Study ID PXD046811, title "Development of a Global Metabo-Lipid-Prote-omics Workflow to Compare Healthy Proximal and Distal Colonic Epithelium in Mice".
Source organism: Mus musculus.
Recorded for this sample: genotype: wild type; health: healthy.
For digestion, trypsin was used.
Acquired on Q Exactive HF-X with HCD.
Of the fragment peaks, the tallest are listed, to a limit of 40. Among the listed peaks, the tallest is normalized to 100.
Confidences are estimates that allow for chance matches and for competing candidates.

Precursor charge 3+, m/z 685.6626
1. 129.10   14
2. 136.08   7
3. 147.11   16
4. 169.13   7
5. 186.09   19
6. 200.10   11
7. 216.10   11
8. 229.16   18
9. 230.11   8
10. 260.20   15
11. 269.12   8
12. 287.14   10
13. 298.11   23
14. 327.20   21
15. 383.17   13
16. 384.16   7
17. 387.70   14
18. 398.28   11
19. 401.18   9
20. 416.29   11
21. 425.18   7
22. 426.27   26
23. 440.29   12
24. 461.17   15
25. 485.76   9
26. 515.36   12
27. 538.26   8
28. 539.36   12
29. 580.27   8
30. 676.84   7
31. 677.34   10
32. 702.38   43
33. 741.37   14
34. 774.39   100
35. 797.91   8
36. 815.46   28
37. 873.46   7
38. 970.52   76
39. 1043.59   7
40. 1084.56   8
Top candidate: KNLDSTTVAVHGEEIYC(triox)K
Estimated probability: 0.30
Other contenders: none
Peak assignments: y1-H2O 129.10 | Y immonium 136.08 | y1 147.11 | y2 298.11 | y3 461.17 | b13^2 676.84 | b13^2 isotope 677.34 | b14^2 741.37 | b15^2 797.91